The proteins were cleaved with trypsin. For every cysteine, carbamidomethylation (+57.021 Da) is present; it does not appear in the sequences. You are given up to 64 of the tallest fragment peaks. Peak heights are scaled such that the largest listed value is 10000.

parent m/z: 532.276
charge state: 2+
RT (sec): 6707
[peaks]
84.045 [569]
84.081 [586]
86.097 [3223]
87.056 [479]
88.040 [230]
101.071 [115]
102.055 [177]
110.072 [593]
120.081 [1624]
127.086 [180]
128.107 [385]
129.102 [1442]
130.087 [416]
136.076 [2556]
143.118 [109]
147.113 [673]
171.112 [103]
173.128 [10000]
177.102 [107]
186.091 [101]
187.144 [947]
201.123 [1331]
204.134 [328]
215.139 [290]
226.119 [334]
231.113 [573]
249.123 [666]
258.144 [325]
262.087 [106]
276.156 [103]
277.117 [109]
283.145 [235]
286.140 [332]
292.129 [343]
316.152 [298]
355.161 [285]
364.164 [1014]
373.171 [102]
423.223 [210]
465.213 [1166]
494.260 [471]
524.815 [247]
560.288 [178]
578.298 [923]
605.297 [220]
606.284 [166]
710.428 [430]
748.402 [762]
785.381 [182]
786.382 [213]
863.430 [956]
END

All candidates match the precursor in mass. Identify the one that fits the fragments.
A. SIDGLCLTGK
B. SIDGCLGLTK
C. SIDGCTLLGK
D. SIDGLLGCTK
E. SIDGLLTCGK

E fits best. Totals of matched b and y ions: 8 for A, 6 for B, 7 for C, 8 for D and 10 for E.

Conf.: 0.99
Fragment matches: y1 147.113, y2 204.134, y3 364.164, y4 465.213, y5 578.298, y7 748.402, y8 863.430, b2 201.123, b3 316.152, b4 373.171, y1-H2O 129.102, y1-NH3 130.087, y5-H2O 560.288, b4-H2O 355.161, a2 173.128, internal GL-CO 143.118, internal GL 171.112, internal LT-CO 187.144, internal LT 215.139, internal TC 262.087, internal IDG 286.140, imm. K-NH3 84.081, imm. L/I 86.097, imm. D 88.040